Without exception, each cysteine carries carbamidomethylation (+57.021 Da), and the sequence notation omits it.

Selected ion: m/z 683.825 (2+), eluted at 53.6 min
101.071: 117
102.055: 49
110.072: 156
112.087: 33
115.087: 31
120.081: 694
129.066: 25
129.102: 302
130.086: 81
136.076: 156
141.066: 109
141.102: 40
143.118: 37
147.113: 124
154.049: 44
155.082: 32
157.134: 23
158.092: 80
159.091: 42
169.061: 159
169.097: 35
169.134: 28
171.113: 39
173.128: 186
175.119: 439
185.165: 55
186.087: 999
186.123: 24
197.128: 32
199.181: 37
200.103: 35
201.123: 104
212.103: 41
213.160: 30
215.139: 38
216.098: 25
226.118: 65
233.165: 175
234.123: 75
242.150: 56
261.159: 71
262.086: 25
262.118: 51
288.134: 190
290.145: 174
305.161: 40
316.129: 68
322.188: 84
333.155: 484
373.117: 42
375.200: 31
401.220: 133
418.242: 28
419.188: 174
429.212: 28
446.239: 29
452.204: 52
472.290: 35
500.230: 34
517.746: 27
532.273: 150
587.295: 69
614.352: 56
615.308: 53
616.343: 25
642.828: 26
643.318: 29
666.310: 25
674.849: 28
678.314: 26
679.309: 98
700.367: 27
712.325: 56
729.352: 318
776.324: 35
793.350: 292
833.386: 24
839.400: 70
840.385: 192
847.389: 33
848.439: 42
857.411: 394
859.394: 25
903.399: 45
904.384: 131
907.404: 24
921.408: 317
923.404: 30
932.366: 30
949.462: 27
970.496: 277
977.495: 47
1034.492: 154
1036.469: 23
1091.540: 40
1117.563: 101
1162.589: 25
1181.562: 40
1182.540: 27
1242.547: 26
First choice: ANFLQNM(ox)IEDR (0.99)
Modified residues: oxidation on M7; Explained intensity: 65%; Cleavages seen: 9 of 10; Taxon: Homo sapiens; Observed mass: 1365.635 Da
Peak annotations: 186.087 [b2+], 120.081 [Imm-F], 333.155 [b3+], 175.119 [y1+], 857.411 [y7-CH4SO+], 729.352 [y6-CH4SO+], 921.408 [y7+], 793.350 [y6+], 970.496 [y8-CH4SO+], 233.165 [internal FL-CO], 419.188 [y3+], 290.145 [y2+], 169.061 [b2-NH3+], 1034.492 [y8+], 532.273 [y4+], 904.384 [y7-NH3+], 101.071 [Imm-Q], 1117.563 [y9-CH4SO+], 679.309 [y5+], 158.092 [a2+], 234.123 [internal NF-CO], 261.159 [internal FL], 316.129 [b3-NH3+], 242.150 [internal LQ], 615.308 [y5-CH4SO+], 452.204 [y7-H2O++], 262.118 [internal NF], 102.055 [Imm-E], 903.399 [y7-H2O+], 1181.562 [y9+], 305.161 [a3+], 776.324 [y6-NH3+], 112.087 [Imm-R-NH3], 375.200 [internal NFL], 446.239 [b4+], 418.242 [a4+], 429.212 [b4-NH3+], 517.746 [y8++], 262.086 [internal NM(ox)]

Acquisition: The origin of the sample is Homo sapiens. Recorded for this sample: strain: VCaP; material: prostate cancer cell line. Digestion protease: trypsin. MS/MS on Q Exactive Plus, fragmentation by HCD.